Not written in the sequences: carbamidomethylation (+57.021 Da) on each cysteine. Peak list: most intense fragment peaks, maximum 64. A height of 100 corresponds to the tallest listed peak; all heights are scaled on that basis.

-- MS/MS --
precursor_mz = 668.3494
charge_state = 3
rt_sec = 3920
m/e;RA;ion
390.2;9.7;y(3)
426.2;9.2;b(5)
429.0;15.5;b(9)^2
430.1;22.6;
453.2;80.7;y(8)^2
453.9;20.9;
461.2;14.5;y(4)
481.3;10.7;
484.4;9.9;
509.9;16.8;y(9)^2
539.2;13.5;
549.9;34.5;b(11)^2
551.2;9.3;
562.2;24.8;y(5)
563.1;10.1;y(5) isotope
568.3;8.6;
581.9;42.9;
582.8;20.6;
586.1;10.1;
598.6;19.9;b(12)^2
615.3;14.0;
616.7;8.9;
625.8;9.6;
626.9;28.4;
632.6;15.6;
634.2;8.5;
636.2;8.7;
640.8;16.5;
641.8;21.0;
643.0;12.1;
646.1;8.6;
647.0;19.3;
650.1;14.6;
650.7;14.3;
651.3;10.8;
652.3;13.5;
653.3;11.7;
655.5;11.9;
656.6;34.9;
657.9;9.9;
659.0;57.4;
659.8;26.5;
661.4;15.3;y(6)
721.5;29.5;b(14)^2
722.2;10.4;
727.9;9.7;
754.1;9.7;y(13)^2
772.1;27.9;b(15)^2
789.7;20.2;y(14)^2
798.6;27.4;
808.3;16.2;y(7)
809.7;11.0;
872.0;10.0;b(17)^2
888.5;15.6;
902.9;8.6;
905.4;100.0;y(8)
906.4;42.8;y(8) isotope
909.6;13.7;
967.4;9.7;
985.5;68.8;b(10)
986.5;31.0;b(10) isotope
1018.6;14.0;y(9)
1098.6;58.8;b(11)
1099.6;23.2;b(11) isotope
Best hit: IAAAVAEETELPFVTAENK, 99%
Modifications: none; Precursor error: +0.2 ppm; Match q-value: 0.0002; Observed mass: 2002.026 Da; Residues the ladder does not order: I1-V5, E7-T9, N18-K19

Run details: Proteins were digested with trypsin. Fragment ions were generated by CID. Fragments were measured at unit resolution, so match them within 0.5 m/z.